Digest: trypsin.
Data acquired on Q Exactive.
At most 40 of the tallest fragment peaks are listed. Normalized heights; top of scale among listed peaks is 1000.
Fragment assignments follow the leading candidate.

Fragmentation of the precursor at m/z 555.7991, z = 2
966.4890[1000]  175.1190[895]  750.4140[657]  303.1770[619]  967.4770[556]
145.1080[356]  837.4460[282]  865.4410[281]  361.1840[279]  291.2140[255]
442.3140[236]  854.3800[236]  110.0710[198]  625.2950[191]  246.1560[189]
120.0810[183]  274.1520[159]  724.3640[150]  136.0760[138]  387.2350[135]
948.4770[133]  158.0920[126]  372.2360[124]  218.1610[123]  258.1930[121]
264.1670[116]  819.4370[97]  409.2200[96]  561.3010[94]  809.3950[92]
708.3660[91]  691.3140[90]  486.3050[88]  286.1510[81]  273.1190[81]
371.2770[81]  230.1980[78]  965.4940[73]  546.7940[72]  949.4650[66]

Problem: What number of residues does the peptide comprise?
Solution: Length: 8 residues.

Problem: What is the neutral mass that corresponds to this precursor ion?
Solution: The m/z less the proton mass (1.00728), all multiplied by 2, is 1109.584 Da.

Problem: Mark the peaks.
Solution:
- y1+ +R, 175.1190
- y3+ +FS, 409.2200
- y5+ +SE, 625.2950
- y6+ +V, 724.3640
- y7+ +L, 837.4460
- b1+ +(+144.10)-E, 274.1520
- b2+ +L, 387.2350
- b3+ +V, 486.3050
- y1-NH3+, 158.0920
- y7-H2O+, 819.4370
- a1+, 246.1560
- p-H2O++, 546.7940
- F immonium, 120.0810
- tag ion, 145.1080

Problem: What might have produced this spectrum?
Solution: (+144.10)-ELVSEFSR (0.99)

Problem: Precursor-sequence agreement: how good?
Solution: By calculation the m/z is 555.7992, which means an error of -0.2 ppm.

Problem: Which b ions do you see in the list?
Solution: b1, b2 and b3.